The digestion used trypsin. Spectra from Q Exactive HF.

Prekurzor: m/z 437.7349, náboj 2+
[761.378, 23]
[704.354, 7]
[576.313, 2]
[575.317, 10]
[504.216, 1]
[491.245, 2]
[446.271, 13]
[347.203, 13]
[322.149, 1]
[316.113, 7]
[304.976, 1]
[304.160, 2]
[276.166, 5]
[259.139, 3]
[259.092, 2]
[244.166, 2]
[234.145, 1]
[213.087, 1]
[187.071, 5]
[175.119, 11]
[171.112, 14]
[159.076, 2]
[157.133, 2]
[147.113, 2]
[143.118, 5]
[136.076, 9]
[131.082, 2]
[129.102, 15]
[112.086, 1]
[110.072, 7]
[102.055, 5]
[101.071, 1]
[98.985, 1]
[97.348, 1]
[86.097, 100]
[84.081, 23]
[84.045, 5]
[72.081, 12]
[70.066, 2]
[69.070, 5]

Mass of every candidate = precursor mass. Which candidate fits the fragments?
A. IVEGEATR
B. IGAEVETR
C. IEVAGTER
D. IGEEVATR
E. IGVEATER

Choice D, IGEEVATR. The b and y ions that match come to 4 for A, 5 for B, 3 for C, 8 for D and 5 for E.

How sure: 0.99
What each peak is: 175.12 is y1 +R; 276.17 is y2 +T; 347.20 is y3 +A; 446.27 is y4 +V; 575.32 is y5 +E; 704.35 is y6 +E; 761.38 is y7 +G; 171.11 is b2 +IG; 259.14 is y2-NH3; 143.12 is a2; 159.08 is internal GE-CO; 187.07 is internal GE; 259.09 is internal EE; 316.11 is internal GEE; 72.08 is immonium V; 84.05 is immonium E-H2O; 86.10 is immonium L/I; 102.06 is immonium E; 112.09 is immonium R-NH3